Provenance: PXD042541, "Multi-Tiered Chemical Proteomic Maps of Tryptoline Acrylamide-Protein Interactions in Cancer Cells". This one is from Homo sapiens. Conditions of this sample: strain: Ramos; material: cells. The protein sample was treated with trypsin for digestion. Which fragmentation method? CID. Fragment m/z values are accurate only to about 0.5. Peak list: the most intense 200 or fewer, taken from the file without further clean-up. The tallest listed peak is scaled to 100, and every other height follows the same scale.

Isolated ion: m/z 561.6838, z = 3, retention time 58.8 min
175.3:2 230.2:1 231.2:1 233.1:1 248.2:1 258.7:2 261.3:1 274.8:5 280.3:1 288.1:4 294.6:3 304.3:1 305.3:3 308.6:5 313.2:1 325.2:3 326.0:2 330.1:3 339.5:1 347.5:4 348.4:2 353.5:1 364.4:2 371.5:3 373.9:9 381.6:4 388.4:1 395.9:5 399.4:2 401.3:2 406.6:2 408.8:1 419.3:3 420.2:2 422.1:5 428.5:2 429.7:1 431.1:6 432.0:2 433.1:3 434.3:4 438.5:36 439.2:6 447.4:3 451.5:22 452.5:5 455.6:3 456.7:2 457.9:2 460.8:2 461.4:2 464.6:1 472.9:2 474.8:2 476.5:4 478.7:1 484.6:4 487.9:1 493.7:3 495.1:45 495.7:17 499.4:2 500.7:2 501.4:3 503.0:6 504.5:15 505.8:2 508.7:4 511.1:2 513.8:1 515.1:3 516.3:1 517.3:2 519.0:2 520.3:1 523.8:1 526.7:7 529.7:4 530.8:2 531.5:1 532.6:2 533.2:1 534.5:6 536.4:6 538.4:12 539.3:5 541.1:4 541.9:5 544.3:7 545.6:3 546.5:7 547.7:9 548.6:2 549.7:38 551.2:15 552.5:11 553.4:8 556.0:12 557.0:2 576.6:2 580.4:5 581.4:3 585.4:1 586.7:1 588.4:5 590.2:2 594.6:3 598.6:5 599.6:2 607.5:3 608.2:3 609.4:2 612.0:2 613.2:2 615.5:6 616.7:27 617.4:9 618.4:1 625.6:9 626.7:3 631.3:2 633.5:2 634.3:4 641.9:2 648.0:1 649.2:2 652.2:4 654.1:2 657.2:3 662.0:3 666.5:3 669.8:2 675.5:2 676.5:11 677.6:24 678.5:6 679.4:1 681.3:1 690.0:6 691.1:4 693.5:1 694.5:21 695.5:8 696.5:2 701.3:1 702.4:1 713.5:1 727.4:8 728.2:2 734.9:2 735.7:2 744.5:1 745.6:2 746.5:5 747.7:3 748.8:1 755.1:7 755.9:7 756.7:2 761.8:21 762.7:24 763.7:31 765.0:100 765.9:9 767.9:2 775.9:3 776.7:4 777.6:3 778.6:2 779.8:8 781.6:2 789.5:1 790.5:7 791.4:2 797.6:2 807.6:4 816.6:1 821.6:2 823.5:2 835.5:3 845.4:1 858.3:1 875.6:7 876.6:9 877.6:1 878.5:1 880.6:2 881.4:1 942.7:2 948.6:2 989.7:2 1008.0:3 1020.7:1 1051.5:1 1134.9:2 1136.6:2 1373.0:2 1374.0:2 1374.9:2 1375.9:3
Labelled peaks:
y1 +R 175.3
y2 +K[+304.2071] 607.5
y3 +S 694.5
y4 +I 807.6
y6 2+ +SI 504.5
y8 2+ +LE 625.6
b1 +[+304.2071]-E 434.3
b3 +LE 676.5
b4 +S 763.7
b5 +I 876.6
b5 2+ 438.5
b6 2+ +I 495.1
y3-NH3 677.6
y8-H2O 2+ 616.7
precursor-H2O 3+ 556.0
y3-NH3 M+1 678.5
y3 M+1 695.5
b5 M+1 877.6
Matches:
* [+304.2071]-ELESIISK[+304.2071]R (high, 99%)
PTMs: a TMTpro tag on the N-terminus and a TMTpro tag on K8; Chemical formula: C62[13C]14H133N15[15N]4O22; Calculated monoisotopic mass: 1682.0224 Da; Precursor error: +4.3 ppm; Matched intensity: 26%; Source protein: ADP-ribosyl cyclase/cyclic ADP-ribose hydrolase 1 (CD38, P28907); Protein positions: 261-269; Neutral mass: 1682.030 Da; Order not shown by the fragments: L2-E3